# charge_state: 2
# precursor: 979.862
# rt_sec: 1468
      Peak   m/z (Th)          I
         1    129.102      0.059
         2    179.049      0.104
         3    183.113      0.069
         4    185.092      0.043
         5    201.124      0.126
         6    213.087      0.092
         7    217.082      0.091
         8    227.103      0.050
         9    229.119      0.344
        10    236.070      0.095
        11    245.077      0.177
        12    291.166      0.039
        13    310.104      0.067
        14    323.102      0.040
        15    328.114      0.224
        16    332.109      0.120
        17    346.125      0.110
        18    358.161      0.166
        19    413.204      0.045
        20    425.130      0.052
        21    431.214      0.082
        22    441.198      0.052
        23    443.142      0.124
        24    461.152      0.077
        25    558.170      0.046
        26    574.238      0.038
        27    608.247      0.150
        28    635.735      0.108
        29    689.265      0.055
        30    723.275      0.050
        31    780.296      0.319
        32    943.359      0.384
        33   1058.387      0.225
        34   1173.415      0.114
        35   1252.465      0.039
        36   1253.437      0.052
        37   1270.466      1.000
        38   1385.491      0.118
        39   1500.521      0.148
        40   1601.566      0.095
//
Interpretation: LDETDDPDDYGDRESGC(+57.02) [0.99]
Chemical formula: C76H111N21O38S; Intensity explained: 91%; From protein: Calpain-1 catalytic subunit (CAPN1, P07384); Taxon: Homo sapiens; Measured neutral mass: 1957.709 Da
Peak annotations:
ion	m/z
y11	1270.466
y8	943.359
b2	229.119
y7	780.296
y9	1058.387
int. DDP	328.114
int. DE	245.077
b3	358.161
y5	608.247
y13	1500.521
a2	201.124
int. DDPD	443.142
int. TDD	332.109
y12	1385.491
y10	1173.415
int. DET	346.125
y11++	635.735
y1	179.049
y14	1601.566
y2	236.070
int. DP	213.087
int. TD	217.082
int. DETD	461.152
b6	689.265
b4-H2O	441.198
y11-NH3	1253.437
y6	723.275
int. DP-CO	185.092
y3	323.102
y11-H2O	1252.465
b5	574.238

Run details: In terms of species, the sample is from Homo sapiens. Recorded for this sample: clinical group: histologically normal; time: adult; material: monocytes; extract: basic reversed-phase peptide fractionation; method: basic reversed-phase fractionation, LTQ Orbitrap Elite; fraction: 16. The method of fragmentation was HCD.